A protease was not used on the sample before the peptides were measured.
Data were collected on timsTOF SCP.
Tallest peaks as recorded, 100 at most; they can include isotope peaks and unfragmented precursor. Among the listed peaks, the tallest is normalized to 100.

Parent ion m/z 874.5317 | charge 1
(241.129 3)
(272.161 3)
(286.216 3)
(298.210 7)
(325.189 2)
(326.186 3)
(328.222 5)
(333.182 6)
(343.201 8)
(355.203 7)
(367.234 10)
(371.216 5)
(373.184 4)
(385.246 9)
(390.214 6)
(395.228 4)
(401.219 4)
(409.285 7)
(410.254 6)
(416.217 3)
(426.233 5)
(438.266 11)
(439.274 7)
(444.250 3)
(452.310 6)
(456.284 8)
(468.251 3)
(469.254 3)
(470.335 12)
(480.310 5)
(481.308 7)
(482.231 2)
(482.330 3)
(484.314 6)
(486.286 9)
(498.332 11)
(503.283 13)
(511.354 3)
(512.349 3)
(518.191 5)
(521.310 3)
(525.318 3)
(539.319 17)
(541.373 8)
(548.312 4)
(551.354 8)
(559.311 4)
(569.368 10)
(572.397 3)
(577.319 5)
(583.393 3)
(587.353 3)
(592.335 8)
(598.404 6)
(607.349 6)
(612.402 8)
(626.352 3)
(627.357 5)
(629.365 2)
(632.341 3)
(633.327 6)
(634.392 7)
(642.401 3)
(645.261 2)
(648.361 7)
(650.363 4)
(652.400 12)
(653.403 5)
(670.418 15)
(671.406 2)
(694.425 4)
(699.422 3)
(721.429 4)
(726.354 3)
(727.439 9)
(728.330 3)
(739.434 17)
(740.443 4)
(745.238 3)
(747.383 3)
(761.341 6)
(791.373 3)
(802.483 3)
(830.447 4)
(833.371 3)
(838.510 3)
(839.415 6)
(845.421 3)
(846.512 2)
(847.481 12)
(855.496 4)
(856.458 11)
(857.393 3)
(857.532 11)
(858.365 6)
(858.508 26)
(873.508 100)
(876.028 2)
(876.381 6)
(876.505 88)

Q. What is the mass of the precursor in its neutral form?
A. 873.524 Da [(m/z − 1.00728) × 1].

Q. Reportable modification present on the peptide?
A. No, there is none to report.

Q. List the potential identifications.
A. ILASLATSV
Certainty: 0.99

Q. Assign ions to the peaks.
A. 739.434 b8-H2O, 670.418 b7, 470.335 a5, 652.400 b7-H2O, 498.332 b5, 367.234 b4-H2O, 569.368 b6, 385.246 b4, 551.354 b6-H2O, 343.201 internal ASLA, 541.373 a6, 648.361 y7, 298.210 b3, 653.403 b7-H2O iso1, 480.310 b5-H2O, 577.319 y6, 740.443 b8-H2O iso1, 559.311 y6-H2O, 272.161 internal LAS

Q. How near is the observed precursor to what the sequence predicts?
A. The m/z should be 874.5244 in theory, so the error is +8.3 ppm.

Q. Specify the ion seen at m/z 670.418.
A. Identity of m/z 670.418: b7 - the first 7 residues (ILASLAT), charge 1+.

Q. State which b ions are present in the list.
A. b3, b4, b5, b6 and b7.